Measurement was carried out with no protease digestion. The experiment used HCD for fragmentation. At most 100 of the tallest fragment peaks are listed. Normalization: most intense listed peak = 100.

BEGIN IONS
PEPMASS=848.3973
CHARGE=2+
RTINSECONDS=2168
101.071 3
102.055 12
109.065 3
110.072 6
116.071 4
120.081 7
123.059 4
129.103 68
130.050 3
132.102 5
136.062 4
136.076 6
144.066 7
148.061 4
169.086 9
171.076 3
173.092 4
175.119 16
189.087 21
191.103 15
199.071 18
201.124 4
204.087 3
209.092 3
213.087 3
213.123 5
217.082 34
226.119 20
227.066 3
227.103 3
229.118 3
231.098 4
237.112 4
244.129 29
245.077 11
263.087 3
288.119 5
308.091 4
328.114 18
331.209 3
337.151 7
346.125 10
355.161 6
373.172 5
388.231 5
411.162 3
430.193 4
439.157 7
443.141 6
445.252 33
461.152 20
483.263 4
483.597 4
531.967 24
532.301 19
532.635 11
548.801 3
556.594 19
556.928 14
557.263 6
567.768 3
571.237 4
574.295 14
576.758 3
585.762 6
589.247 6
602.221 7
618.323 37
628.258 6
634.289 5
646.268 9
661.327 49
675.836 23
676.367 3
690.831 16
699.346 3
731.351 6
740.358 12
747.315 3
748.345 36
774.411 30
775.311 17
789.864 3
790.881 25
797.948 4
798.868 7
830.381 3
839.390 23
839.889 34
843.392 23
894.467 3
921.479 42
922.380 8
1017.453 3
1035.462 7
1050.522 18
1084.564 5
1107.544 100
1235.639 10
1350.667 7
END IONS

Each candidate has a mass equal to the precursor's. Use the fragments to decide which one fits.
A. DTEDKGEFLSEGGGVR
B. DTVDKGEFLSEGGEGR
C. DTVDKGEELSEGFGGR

Chosen: A (DTEDKGEFLSEGGGVR). Matches among the b and y ions: 24 for A, 5 for B and 5 for C.

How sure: firm
Ions assigned: 175.119 y1 | 331.209 y3 | 388.231 y4 | 445.252 y5 | 574.295 y6 | 661.327 y7 | 774.411 y8 | 921.479 y9 | 1050.522 y10 | 1107.544 y11 | 1235.639 y12 | 618.323 y12++ | 1350.667 y13 | 675.836 y13++ | 740.358 y14++ | 790.881 y15++ | 217.082 b2 | 346.125 b3 | 461.152 b4 | 589.247 b5 | 646.268 b6 | 775.311 b7 | 922.380 b8 | 1035.462 b9 | 557.263 y6-NH3 | 731.351 y14-H2O++ | 199.071 b2-H2O | 328.114 b3-H2O | 443.141 b4-H2O | 571.237 b5-H2O | 628.258 b6-H2O | 1017.453 b9-H2O | 189.087 a2 | 747.315 a7 | 839.390 p-H2O++ | 839.889 p-NH3++ | 201.124 LS internal | 213.087 TE-H2O internal | 227.066 ED-H2O internal | 231.098 TE internal | 244.129 DK internal | 245.077 ED internal | 355.161 EDK-H2O internal | 373.172 EDK internal | 430.193 EDKG internal | 102.055 imm E | 120.081 imm F